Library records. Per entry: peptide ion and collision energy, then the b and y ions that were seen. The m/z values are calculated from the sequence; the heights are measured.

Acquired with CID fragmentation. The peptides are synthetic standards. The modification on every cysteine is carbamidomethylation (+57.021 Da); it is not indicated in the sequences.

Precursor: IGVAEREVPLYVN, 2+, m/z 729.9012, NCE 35
[232.1292,10] y2
[378.2060,30] b7++
[395.1925,30] y3
[532.8086,40] b10++
[595.3142,20] y10++
[605.3293,619] y5
[614.3402,939] b11++
[626.3621,30] b6
[644.8484,100] y11++
[663.8745,519] b12++
[673.3591,110] y12++
[704.3978,40] y6
[755.4046,30] b7
[833.4404,20] y7
[854.4730,999] b8
[951.5258,10] b9
[1064.6099,190] b10
[1227.6732,130] b11

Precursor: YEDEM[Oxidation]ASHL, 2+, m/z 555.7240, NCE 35
[269.1608,54] y2
[293.1132,391] b2
[356.1928,67] y3
[408.1401,95] b3
[409.6711,122] y7++
[427.2299,122] y4
[474.1924,27] y8++
[490.1767,149] b8++
[537.1827,419] b4
[574.2654,122] y5
[684.2181,27] b5
[703.3079,95] y6
[755.2552,40] b6
[818.3349,999] y7
[842.2873,27] b7
[947.3775,95] y8

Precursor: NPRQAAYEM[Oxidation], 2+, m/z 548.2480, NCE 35
[166.0532,200] y1
[212.1030,10] b2
[295.0958,320] y2
[368.2041,100] b3
[401.2037,20] b7++
[442.7002,20] y7++
[458.1591,769] y3
[465.7250,210] b8++
[491.2266,260] y8++
[496.2627,110] b4
[529.1963,340] y4
[567.2997,430] b5
[600.2334,90] y5
[638.3369,879] b6
[728.2920,100] y6
[801.4002,999] b7
[884.3931,40] y7
[930.4428,629] b8

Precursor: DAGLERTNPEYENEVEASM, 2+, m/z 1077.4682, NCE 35
[437.1701,90] y4
[486.2195,10] b5
[536.2385,70] y5
[642.3206,60] b6
[665.2811,20] y6
[743.3682,130] b7
[745.3313,50] b13++
[779.3240,70] y7
[809.8526,160] b14++
[857.4112,789] b8
[859.3868,300] b15++
[899.3834,30] y15++
[908.3666,110] y8
[923.9081,659] b16++
[954.4639,60] b9
[955.9255,30] y16++
[959.4267,999] b17++
[984.4362,90] y17++
[1002.9427,929] b18++
[1019.9548,40] y18++
[1083.5065,160] b10
[1200.4725,10] y10
[1246.5698,430] b11
[1297.5253,390] y11
[1375.6124,270] b12
[1411.5682,40] y12
[1489.6554,100] b13
[1512.6158,20] y13
[1618.6980,170] b14
[1668.7170,30] y14
[1717.7664,310] b15
[1797.7596,10] y15
[1846.8090,50] b16

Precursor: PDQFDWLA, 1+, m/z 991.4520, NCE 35
[341.1456,150] b3
[488.2140,250] b4
[603.2409,999] b5
[651.3137,25] y5
[779.3723,75] y6
[789.3203,325] b6
[894.3992,100] y7
[902.4043,799] b7

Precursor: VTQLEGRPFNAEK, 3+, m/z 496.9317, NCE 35
[201.1234,70] b2
[329.1819,20] b3
[392.7192,40] b7++
[431.2325,10] y7++
[442.2660,20] b4
[459.7432,170] y8++
[524.2645,160] y9++
[571.3086,20] b5
[580.8066,320] y10++
[644.8359,999] y11++
[695.3597,320] y12++
[705.3566,40] y6

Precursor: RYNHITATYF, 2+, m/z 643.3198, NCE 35
[329.1496,487] y2
[342.6824,77] b5++
[393.2063,102] b6++
[426.7162,26] y7++
[428.7249,256] b7++
[430.1973,102] y3
[434.2146,77] b3
[479.2487,999] b8++
[501.2344,51] y4
[560.7803,743] b9++
[571.2736,230] b4
[602.2820,230] y5
[684.3576,692] b5
[785.4053,282] b6
[856.4424,435] b7
[957.4901,563] b8

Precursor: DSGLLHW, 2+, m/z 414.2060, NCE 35
[203.0663,400] b2
[205.0972,140] y1
[260.0877,90] b3
[284.6657,50] y4++
[312.1610,20] b6++
[313.1765,40] y5++
[342.1561,290] y2
[356.6925,120] y6++
[373.1718,490] b4
[455.2401,919] y3
[486.2558,120] b5
[568.3242,120] y4
[623.3148,150] b6
[625.3456,999] y5

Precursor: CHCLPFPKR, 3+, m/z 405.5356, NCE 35
[175.1190,30] y1
[200.6370,50] y3++
[274.1712,20] y4++
[298.0968,50] b2
[303.2139,10] y2
[322.6976,70] y5++
[334.6358,60] b5++
[379.2396,40] y6++
[400.2667,999] y3
[458.1275,20] b3
[459.2549,130] y7++
[527.7844,40] y8++
[547.3351,20] y4
[571.2115,60] b4
[644.3879,60] y5

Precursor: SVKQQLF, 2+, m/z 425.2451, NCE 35
[166.0863,999] y1
[187.1077,240] b2
[279.1703,120] y2
[286.1635,50] b5++
[315.2027,40] b3
[332.1949,70] y5++
[342.7056,549] b6++
[381.7291,90] y6++
[407.2289,849] y3
[443.2613,50] b4
[535.2875,60] y4
[571.3198,260] b5
[663.3824,819] y5
[684.4039,999] b6

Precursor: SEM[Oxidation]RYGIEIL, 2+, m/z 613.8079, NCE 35
[245.1860,60] y2
[374.2286,30] y3
[427.1973,20] b7++
[491.7186,320] b8++
[505.7706,20] y8++
[520.2184,30] b4
[544.3341,10] y5
[548.2606,999] b9++
[570.2919,10] y9++
[683.2817,30] b5
[707.3974,20] y6
[740.3032,20] b6
[853.3873,150] b7
[863.4985,10] y7
[982.4299,290] b8
[1010.5339,20] y8
[1095.5139,30] b9

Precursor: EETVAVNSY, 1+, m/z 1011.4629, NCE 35
[360.1401,38] b3
[383.1561,151] y3
[459.2086,57] b4
[482.2245,302] y4
[530.2457,358] b5
[553.2617,509] y5
[629.3141,999] b6
[652.3301,151] y6
[743.3570,377] b7
[753.3777,207] y7
[830.3890,848] b8